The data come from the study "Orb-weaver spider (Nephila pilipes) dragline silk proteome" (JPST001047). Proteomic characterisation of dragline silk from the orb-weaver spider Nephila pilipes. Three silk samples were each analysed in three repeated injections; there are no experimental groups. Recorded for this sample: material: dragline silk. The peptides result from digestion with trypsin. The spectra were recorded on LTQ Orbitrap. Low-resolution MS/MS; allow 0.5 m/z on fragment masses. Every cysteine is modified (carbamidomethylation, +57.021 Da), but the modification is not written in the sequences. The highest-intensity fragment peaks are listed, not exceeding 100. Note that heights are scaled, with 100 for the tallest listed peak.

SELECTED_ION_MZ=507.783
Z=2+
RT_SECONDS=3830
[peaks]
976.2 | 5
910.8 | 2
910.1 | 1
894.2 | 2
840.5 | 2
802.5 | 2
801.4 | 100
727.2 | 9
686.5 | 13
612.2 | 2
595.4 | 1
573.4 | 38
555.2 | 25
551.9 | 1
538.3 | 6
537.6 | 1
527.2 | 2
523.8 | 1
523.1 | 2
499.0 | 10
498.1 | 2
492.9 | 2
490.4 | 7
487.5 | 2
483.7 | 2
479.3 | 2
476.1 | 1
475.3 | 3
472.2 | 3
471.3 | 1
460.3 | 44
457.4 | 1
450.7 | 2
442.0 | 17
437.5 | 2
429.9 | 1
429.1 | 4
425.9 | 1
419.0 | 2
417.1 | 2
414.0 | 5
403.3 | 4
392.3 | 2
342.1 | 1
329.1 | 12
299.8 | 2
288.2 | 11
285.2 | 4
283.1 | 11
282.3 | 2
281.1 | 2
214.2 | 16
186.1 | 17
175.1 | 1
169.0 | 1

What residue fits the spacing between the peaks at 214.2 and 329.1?
The difference is 114.9, which corresponds to aspartate (D), residue mass 115.0.

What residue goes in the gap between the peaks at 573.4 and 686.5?
The difference is 113.1, which corresponds to leucine or isoleucine (L/I), residue mass 113.1.

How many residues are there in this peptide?
Length: 9 residues.

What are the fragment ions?
m/z 288.2: y2 +LR
m/z 403.3: y3 +D
m/z 460.3: y4 +G
m/z 573.4: y5 +L
m/z 686.5: y6 +I
m/z 801.4: y7 +D
m/z 214.2: b2 +NV
m/z 329.1: b3 +D
m/z 555.2: b5 +IL
m/z 727.2: b7 +GD
m/z 840.5: b8 +L
m/z 392.3: y7-H2O++
m/z 538.3: b5-NH3
m/z 186.1: a2
m/z 442.0: y8-H2O++ or b4
m/z 499.0: parent-H2O++
m/z 802.5: y7 isotope

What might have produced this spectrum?
NVDILGDLR (prob. 0.99)

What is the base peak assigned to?
The ion y7 accounts for m/z 801.4: the last 7 residues (DILGDLR), charge 1+.

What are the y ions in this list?
y2, y3, y4, y5, y6 and y7.

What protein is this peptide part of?
Uncharacterized protein (NPIL_72661, A0A8X6MMH5), residues 563 to 571.